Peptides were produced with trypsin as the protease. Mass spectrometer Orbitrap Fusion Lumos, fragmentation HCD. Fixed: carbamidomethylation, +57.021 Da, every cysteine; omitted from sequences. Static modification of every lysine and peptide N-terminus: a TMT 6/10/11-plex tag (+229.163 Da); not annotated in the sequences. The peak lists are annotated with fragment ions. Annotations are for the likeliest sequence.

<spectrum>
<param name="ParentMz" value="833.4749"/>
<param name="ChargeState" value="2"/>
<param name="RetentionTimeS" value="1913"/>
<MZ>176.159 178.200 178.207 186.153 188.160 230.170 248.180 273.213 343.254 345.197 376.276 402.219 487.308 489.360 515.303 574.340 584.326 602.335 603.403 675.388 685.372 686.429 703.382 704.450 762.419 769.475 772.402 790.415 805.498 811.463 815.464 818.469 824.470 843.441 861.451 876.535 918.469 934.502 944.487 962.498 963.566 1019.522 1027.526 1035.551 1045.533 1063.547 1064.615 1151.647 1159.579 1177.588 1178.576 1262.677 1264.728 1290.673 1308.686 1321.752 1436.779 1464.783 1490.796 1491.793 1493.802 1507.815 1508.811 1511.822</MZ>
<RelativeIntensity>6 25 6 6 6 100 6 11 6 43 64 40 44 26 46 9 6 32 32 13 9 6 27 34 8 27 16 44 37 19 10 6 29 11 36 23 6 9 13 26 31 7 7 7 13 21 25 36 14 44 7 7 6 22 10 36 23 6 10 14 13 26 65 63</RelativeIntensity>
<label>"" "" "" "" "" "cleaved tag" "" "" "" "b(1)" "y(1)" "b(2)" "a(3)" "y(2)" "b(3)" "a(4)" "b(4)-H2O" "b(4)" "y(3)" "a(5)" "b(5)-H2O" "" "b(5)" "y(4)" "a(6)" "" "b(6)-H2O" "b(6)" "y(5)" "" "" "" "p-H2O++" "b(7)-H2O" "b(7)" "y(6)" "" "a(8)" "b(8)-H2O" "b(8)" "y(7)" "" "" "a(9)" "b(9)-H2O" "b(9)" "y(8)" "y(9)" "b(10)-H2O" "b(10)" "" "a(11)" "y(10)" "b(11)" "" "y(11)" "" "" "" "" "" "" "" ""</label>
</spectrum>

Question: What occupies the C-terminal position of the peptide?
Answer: Lysine [K].

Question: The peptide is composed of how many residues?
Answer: Number of residues: 12.

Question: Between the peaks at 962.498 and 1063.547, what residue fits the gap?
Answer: Between the peaks lies a gap of 101.049, matching threonine (T), for which the residue mass is 101.048.

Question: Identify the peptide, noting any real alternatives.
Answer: DGLSTSATTNLK, 99%

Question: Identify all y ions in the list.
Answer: y1, y2, y3, y4, y5, y6, y7, y8, y9, y10 and y11.